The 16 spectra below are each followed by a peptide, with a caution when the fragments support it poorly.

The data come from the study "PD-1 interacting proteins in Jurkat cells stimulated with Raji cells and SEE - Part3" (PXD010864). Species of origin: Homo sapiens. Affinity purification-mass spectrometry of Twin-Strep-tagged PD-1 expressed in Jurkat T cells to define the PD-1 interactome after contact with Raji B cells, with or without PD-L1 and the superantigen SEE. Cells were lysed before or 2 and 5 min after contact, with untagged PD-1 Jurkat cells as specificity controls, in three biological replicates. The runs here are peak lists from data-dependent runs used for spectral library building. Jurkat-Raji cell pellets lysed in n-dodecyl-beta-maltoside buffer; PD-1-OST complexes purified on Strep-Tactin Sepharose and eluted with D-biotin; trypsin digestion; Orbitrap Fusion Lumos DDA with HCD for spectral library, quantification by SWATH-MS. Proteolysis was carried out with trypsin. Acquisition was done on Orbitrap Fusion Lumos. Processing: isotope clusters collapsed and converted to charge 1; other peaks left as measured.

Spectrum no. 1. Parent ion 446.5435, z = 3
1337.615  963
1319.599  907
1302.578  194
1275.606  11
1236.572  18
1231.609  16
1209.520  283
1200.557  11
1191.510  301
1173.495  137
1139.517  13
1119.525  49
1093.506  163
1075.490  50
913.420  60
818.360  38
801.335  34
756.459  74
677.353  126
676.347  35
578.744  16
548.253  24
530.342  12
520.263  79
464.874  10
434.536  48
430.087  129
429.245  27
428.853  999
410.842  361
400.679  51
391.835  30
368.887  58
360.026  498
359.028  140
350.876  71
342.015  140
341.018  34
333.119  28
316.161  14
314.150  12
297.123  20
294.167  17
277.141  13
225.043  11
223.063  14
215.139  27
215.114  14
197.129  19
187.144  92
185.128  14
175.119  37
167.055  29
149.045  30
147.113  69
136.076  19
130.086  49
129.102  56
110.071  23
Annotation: y1 +K = 147.113, y6 = 818.360, y9 +RPE = 1200.557, b2 +HR = 294.167, b4 +PE = 520.263, b7 +LIE[Cation:Ca] = 913.420, b9 +YD = 1191.510, y1-H2O = 129.102, y1-NH3 = 130.086, y6-NH3 = 801.335, y6-H2O++ = 400.679, b2-NH3 = 277.141, b9-H2O = 1173.495, parent = 1337.615, imm(H) = 110.071, imm(Y) = 136.076
Proposed sequence: HRPELIEYDK and a calcium ion in place of two protons (+37.947 Da), position not fixed by the fragments (toss-up, 40%); something else (toss-up, 60%)
Measured neutral mass: 1336.609 Da

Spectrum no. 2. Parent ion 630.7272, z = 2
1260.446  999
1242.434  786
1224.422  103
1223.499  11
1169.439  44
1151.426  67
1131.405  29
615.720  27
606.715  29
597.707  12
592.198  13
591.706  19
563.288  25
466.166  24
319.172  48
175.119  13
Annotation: y1 +R = 175.119, y3 +SG = 319.172, y10 = 1131.405, parent = 1260.446
Proposed sequence: EAEC[Carbamidomethyl]VEADSGR with a calcium ion in place of two protons (+37.947 Da); the site is not settled (toss-up, 40%); something else (toss-up, 60%)
Measured neutral mass: 1259.440 Da

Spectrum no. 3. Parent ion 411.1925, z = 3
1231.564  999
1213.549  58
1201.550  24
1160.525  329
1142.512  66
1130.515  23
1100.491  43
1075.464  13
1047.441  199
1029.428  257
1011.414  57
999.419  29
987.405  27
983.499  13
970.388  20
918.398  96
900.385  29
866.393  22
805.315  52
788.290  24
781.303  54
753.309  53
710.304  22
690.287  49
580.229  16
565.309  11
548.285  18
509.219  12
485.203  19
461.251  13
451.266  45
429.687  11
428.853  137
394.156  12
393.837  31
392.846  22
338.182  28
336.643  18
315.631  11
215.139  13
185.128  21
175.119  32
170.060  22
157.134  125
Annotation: y1 +R = 175.119, y2 +Y = 338.182, y3 +L = 451.266, y4 +N = 565.309, y6 +D[Cation:Ca]S = 805.315, y7 +L = 918.398, y8 +E = 1047.441, y9 +L = 1160.525, b2 +AL = 185.128, b5 +ELD[Cation:Ca] = 580.229, b7 +SN = 781.303, y4-NH3 = 548.285, y6-NH3 = 788.290, y6-H2O++ = 394.156, y7-H2O = 900.385, y8-H2O = 1029.428, y9-H2O = 1142.512, a2 = 157.134, a7 = 753.309, parent = 1231.564
Proposed sequence: ALELDSNLYR with a calcium ion in place of two protons (+37.947 Da) (unlocalised) (very likely, 90%)
From protein: Myosin-9 (MYH9, P35579)
Residues: 746-755
Measured neutral mass: 1230.556 Da

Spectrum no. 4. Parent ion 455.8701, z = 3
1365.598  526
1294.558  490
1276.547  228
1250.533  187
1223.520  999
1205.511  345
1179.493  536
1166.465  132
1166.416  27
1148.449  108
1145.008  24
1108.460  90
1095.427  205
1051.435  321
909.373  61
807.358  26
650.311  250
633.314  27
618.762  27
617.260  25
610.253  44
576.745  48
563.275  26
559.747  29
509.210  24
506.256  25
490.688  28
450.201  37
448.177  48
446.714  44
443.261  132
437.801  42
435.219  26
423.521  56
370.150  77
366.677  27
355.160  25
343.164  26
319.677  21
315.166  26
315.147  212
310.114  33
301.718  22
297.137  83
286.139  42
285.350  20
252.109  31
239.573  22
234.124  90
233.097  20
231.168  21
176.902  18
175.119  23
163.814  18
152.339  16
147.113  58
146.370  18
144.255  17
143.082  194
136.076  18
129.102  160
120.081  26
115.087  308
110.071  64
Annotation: y1 +K = 147.113, y4 +PQA = 443.261, y5 +E[Cation:Ca] = 610.253, y9 = 1051.435, y10++ +T = 576.745, y11 +A = 1223.520, y12 +A = 1294.558, b2 +AA = 143.082, b4 +AT = 315.166, b11 = 1148.449, y1-H2O = 129.102, y11-H2O = 1205.511, y12-H2O = 1276.547, a2 = 115.087, parent = 1365.598
Proposed sequence: AAATPESQEPQAK plus a calcium ion in place of two protons (+37.947 Da), site not determined (very likely, 90%)
From protein: MARCKS-related protein (MARCKSL1, P49006)
Residues: 145-157
Measured neutral mass: 1364.588 Da

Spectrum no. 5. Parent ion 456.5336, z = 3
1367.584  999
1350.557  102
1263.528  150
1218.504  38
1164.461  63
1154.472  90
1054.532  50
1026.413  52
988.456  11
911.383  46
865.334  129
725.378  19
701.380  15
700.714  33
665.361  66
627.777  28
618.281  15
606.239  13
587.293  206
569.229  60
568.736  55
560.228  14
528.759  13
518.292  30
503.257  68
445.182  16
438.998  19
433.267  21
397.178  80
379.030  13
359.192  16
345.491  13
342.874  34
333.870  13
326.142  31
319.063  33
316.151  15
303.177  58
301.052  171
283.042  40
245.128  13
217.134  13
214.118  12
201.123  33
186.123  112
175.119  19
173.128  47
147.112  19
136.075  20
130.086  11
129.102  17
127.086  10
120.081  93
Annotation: y1 +R = 175.119, y2 +Q = 303.177, y4 +AE = 503.257, y8 = 911.383, y9 +D = 1026.413, y10 +Q = 1154.472, b2 +NV = 214.118, b8 = 865.334, y10-H2O++ = 568.736, y10-NH3++ = 569.229, a2 = 186.123, parent = 1367.584
Proposed sequence: NVQDAIADAEQR + a calcium ion in place of two protons (+37.947 Da) (site open) (very likely, 90%)
From protein: Keratin, type II cytoskeletal 2 epidermal (KRT2, P35908)
Residues: 419-430
Measured neutral mass: 1366.579 Da

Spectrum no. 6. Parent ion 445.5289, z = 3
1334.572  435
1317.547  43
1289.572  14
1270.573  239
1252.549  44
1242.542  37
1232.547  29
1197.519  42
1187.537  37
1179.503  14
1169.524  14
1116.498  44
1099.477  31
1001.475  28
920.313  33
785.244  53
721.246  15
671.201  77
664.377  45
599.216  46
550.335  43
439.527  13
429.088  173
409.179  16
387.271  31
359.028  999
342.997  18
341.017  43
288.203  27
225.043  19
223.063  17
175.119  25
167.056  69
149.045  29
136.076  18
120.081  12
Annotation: y1 +R = 175.119, y2 +I = 288.203, y3 +V = 387.271, y4 +Y = 550.335, y5 +N = 664.377, y6++ +D[Cation:Ca] = 409.179, y8 +AL = 1001.475, y9 +D = 1116.498, y10 +A = 1187.537, b6 = 671.201, b7 +N = 785.244, y9-NH3 = 1099.477, y10-H2O = 1169.524, b7-CH4SO = 721.246, parent-H2O+++ = 439.527, parent = 1334.572, imm(Y) = 136.076
Proposed sequence: M[Oxidation]ADALDNYVIR, carrying a calcium ion in place of two protons (+37.947 Da) at an undetermined site (very likely, 90%)
From protein: Propionyl-CoA carboxylase alpha chain, mitochondrial (PCCA, P05165)
Residues: 466-476
Measured neutral mass: 1333.565 Da

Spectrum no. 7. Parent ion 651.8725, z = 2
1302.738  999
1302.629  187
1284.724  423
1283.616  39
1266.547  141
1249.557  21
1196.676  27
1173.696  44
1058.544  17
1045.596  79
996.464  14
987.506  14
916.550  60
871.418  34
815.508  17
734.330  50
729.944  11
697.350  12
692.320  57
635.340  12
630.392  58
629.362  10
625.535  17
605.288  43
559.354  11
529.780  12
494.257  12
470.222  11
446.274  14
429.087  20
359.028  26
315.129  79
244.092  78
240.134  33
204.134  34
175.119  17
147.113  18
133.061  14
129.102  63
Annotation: y1 +R = 175.119, y4 +SLA = 446.274, y5 +L = 559.354, y6 +A = 630.392, y7 +K[Carbamidomethyl] = 815.508, y8 +T = 916.550, y9 +E = 1045.596, y10 +K = 1173.696, b2-H2O = 240.134, b4-H2O = 470.222, parent = 1302.738
Proposed sequence: EKETK[Carbamidomethyl]ALSLAR (toss-up, 40%); something else (toss-up, 60%)
Measured neutral mass: 1301.730 Da

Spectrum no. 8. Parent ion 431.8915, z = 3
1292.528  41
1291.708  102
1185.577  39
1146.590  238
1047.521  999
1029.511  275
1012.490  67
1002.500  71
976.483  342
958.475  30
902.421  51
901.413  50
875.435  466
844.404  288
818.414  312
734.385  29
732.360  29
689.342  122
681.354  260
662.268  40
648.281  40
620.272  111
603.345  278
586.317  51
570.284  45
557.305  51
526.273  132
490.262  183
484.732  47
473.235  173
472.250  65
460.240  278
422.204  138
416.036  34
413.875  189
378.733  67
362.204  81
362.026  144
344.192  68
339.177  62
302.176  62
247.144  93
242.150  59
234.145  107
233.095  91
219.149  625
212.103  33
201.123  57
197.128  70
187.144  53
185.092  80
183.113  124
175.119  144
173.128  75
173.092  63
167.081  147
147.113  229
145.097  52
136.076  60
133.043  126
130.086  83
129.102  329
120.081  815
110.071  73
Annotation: y1 +K = 147.113, y5 = 681.354, y6 +H = 818.414, y7 +G = 875.435, y8 +T = 976.483, y9 +A = 1047.521, y10 +V = 1146.590, b2 +FV = 247.144, y1-H2O = 129.102, y1-NH3 = 130.086, y8-H2O = 958.475, y9-H2O = 1029.511, a2 = 219.149, internal AT-CO = 145.097, internal AT = 173.092, imm(H) = 110.071, imm(F) = 120.081, imm(Y) = 136.076
Proposed sequence: FVATGHGK[Carbamidomethyl]YEK (toss-up, 45%); FVATGHGKYE[Carbamidomethyl]K (long shot, 25%); something else (long shot, 30%)
Measured neutral mass: 1292.653 Da

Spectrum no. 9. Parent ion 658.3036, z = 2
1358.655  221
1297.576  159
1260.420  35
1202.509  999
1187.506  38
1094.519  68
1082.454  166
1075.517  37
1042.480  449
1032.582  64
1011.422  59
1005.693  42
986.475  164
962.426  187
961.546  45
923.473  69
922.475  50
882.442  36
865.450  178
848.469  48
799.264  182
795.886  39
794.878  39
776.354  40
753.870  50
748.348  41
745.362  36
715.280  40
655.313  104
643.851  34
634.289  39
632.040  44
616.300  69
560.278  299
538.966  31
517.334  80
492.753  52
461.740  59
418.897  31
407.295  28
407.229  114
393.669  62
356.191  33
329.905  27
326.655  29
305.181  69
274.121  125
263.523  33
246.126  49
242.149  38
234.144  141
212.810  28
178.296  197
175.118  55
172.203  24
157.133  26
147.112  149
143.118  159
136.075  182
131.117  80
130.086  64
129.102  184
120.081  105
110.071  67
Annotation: y1 +K = 147.112, y2 +S = 234.144, y3 +A = 305.181, y5 +VL = 517.334, y8 +D[Cation:Na]LD = 882.442, y9 +C[Carbamidomethyl] = 1042.480, y10 +C[Carbamidomethyl] = 1202.509, b2 +IC[Carbamidomethyl] = 274.121, b6 = 799.264, b8 +VL = 1011.422, b9 +A = 1082.454, y1-H2O = 129.102, y1-NH3 = 130.086, a2 = 246.126
Proposed sequence: IC[Carbamidomethyl]C[Carbamidomethyl]DLDVLASK plus a sodium ion in place of a proton (+21.982 Da), site not determined (very likely, 90%)
From protein: Propionyl-CoA carboxylase beta chain, mitochondrial (PCCB, P05166)
Residues: 515-525
Measured neutral mass: 1314.593 Da

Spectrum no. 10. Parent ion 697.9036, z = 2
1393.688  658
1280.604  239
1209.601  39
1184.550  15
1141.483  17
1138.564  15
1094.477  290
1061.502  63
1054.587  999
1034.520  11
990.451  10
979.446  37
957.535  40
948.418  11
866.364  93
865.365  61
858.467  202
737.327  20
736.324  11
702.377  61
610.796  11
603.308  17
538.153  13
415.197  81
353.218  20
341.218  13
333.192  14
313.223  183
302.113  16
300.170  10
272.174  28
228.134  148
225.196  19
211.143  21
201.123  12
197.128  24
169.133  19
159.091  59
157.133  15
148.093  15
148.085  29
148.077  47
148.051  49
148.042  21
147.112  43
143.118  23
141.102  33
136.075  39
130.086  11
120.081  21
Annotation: y5 = 603.308, y6 +V = 702.377, y8 +GV = 858.467, y9 +V = 957.535, y10 +P = 1054.587, b3 +LGG = 228.134, b4 +I = 341.218, y3-H2O = 415.197, a2 = 143.118, a4 = 313.223, internal PV-CO = 169.133, internal PV = 197.128, internal IP = 211.143, internal PVGV = 353.218
Proposed sequence: LGGIPVGVVAVET[Formyl]R (toss-up, 40%); something else (toss-up, 60%)
Measured neutral mass: 1393.793 Da

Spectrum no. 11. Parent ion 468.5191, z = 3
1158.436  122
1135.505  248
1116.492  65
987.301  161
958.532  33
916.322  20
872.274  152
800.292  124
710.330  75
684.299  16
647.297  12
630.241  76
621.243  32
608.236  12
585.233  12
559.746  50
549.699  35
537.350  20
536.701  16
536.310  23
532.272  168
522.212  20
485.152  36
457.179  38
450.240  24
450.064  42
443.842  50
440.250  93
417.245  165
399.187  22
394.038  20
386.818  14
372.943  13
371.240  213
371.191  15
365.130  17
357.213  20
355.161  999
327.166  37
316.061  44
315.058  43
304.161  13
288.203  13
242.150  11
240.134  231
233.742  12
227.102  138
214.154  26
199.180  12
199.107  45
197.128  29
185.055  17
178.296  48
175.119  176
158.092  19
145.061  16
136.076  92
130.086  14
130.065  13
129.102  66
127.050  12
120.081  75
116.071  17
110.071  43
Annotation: y1 +R = 175.119, y2 +E = 304.161, y3 +I = 417.245, y4 +D = 532.272, y8++ = 522.212, y9 +D = 1158.436, y9+++ = 386.818, y10++ +T = 630.241, b2 +GS = 145.061, b8 = 872.274, b9 +D = 987.301, y1-NH3 = 158.092, y10-H2O++ = 621.243, b2-H2O = 127.050
Proposed sequence: GSTDNLMDDIER plus a calcium ion in place of two protons (+37.947 Da), site not determined (very likely, 90%)
From protein: T-complex protein 1 subunit theta (CCT8, P50990)
Residues: 379-390
Measured neutral mass: 1402.535 Da

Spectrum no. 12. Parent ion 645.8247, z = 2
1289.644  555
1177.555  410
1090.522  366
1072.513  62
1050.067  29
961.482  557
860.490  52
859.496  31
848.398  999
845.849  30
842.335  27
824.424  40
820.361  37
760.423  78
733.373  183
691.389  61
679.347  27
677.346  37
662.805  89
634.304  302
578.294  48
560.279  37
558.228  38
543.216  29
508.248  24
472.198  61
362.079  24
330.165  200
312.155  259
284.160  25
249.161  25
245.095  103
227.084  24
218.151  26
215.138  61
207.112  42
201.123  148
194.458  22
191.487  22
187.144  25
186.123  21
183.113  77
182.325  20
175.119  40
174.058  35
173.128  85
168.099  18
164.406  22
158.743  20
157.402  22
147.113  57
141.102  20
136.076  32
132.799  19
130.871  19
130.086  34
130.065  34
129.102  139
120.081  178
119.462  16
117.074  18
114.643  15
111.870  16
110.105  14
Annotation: y1 +K = 147.113, y6 = 634.304, y7 +V = 733.373, y8 +D = 848.398, y9 +I = 961.482, y10 +E = 1090.522, y11 +S = 1177.555, b2 +LS = 201.123, b3 +E = 330.165, y1-H2O = 129.102, y1-NH3 = 130.086, y10-H2O = 1072.513, b2-H2O = 183.113, b3-H2O = 312.155, a2 = 173.128
Proposed sequence: LSEIDVSS[Formyl]EGVK (toss-up, 45%); LSEIDVS[Formyl]SEGVK (toss-up, 40%); something else (long shot, 15%)
From protein: EF-hand domain-containing protein D2 (EFHD2, Q96C19)
Residues: 177-188
Measured neutral mass: 1289.635 Da

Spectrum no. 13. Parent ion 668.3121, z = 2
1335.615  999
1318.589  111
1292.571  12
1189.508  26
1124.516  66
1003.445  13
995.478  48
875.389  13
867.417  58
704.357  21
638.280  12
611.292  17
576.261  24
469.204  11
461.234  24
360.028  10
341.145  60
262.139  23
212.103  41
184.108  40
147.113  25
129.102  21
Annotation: y1 +K = 147.113, y2 +D = 262.139, y4 +QA = 461.234, y5 +D = 576.261, y6 +K = 704.357, y7 +Y = 867.417, y8 +Q = 995.478, y9 +E = 1124.516, b2 +[Delta:H(2)C(2)]-NA = 212.103, b3 +E = 341.145, b4 +Q = 469.204, b7 +YKD = 875.389, b8 +Q = 1003.445, b10 +AD = 1189.508, y1-H2O = 129.102, a2 = 184.108, parent = 1335.615
Proposed sequence: [Delta:H(2)C(2)]-NAEQYKDQADK (likely, 70%); something else (long shot, 30%)
Measured neutral mass: 1334.610 Da

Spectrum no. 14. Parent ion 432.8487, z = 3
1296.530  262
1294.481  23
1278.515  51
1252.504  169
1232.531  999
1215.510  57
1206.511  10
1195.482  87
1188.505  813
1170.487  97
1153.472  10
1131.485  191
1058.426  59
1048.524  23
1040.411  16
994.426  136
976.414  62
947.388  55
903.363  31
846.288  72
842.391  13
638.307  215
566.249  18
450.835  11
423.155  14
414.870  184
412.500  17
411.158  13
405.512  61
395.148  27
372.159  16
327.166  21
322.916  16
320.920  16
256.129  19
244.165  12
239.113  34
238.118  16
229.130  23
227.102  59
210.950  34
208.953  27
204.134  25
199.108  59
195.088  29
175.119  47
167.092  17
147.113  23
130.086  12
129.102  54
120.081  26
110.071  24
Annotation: no ion series assigned
Proposed sequence: unidentified
Measured neutral mass: 1295.524 Da

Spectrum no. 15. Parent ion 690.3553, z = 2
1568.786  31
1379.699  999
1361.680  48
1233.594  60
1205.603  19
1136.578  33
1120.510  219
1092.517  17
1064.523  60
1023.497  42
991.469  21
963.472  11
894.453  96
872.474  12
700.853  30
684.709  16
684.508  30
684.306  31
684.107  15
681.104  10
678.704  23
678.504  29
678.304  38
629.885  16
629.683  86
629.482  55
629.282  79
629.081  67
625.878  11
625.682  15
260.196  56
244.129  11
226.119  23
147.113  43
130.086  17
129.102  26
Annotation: y1 +K = 147.113, y2 +I = 260.196, y8 = 872.474, y9 +E[Cation:Na] = 1023.497, y10 +L = 1136.578, b3 +GSV = 244.129, b10 = 991.469, b11 +E = 1120.510, b12 +I = 1233.594, y1-H2O = 129.102, y1-NH3 = 130.086, b3-H2O = 226.119, a10 = 963.472, a11 = 1092.517, a12 = 1205.603, parent = 1379.699
Proposed sequence: GSVLEPEGTVEIK plus a sodium ion in place of a proton (+21.982 Da), site not determined (very likely, 90%)
From protein: Acetyl-CoA carboxylase 1 (ACACA, Q13085)
Residues: 2115-2127
Measured neutral mass: 1378.696 Da

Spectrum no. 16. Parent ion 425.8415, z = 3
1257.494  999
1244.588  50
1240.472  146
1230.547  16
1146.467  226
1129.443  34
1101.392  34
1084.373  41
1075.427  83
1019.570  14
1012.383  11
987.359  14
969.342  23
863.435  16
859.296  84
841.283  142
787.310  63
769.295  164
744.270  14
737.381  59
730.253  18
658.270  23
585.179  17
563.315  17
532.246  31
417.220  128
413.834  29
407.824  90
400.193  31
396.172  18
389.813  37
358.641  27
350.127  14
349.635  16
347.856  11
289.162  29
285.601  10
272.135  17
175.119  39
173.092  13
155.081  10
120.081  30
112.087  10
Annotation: no ion series assigned
Proposed sequence: none found
Measured neutral mass: 1274.503 Da